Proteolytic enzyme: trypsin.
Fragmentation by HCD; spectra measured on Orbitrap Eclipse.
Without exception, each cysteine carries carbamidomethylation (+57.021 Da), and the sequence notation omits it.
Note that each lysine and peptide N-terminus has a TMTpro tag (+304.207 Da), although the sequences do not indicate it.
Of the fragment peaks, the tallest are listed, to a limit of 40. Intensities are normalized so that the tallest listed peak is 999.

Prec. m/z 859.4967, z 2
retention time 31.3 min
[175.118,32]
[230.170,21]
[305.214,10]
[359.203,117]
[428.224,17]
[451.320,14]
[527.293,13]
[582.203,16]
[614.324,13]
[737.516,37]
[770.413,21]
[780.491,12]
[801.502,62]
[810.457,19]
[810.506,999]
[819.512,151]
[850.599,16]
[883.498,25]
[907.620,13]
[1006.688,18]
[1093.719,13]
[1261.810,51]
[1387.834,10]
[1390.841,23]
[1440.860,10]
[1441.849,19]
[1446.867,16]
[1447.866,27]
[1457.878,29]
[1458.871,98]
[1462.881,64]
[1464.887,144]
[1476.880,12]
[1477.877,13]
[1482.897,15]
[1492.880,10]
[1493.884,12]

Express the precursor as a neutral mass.
1716.979 Da, obtained as 2 × (m/z − 1.00728).

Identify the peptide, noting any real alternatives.
  KLGVSVS[Phospho]PSR	99%

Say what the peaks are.
ion	m/z
precursor-H3PO4 2+	810.506
y3	359.203
b7-H3PO4	1261.810
b1	737.516
y1	175.118
y9-H3PO4	883.498
y8-H3PO4	770.413
b4	1006.688
y4-H3PO4	428.224
b2	850.599
b3	907.620
y5-H3PO4	527.293
b5	1093.719
y6-H3PO4	614.324
tag ion	305.214